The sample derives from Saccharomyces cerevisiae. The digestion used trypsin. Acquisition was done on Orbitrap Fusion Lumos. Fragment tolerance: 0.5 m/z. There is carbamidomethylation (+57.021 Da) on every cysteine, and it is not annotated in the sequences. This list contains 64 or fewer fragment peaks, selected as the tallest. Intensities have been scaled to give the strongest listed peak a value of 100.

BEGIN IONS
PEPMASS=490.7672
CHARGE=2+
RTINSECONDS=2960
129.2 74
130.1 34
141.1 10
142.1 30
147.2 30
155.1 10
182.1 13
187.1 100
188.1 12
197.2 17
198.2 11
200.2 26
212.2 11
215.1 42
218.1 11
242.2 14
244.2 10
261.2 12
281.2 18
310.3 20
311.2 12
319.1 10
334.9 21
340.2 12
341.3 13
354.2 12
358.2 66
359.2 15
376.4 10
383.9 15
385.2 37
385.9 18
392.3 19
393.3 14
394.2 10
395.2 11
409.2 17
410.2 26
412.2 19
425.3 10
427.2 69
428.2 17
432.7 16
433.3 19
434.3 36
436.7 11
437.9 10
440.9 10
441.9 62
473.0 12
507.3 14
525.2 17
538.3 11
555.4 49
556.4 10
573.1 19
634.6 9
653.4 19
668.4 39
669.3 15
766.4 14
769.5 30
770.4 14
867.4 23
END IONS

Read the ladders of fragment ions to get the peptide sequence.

Converting the precursor at m/z 490.7672 (2+) to neutral mass gives 979.520 Da.

Starting from water plus a proton (19.018), the y series reads from the C-terminus:
y1 147.2: +128.2 = K/Q
y2 261.2: +114.0 = N
y3 358.2: +97.0 = P
y? 525.2: +167.0 = a gap that this step does not resolve
y? 653.4: +128.2 = K/Q
y? 766.4: +113.0 = L/I
y? 867.4: +101.0 = T
Gap between the last y ion and the whole peptide (MH+): 113.1 = L/I

Reading, N- to C-terminus: LTL(K/Q)[167.0 Da]PN(K/Q) (unresolved stretches are given as masses). Each L may be isoleucine.

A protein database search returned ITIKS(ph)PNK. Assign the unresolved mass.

167.0 Da is S(ph), whose residues add up to 166.998.
Total: 979.510 Da calculated, 979.520 Da from the precursor.

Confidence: 0.99
Peak annotations:
ion	m/z
y1	147.2
y2	261.2
y3	358.2
y4	525.2
y5	653.4
y6	766.4
y6(2+)	383.9
y7	867.4
y7(2+)	434.3
b2	215.1
y1-18	129.2
y3-18	340.2
y4-98	427.2
y5-98	555.4
y6-98	668.4
y7-98	769.5
y7-98(2+)	385.2
b2-18	197.2
b3-18	310.3
a2	187.1
prec-98(2+)	441.9
y3 iso1	359.2
y4-98 iso1	428.2
y5-98 iso1	556.4
y6-98 iso1	669.3
y7-98 iso1	770.4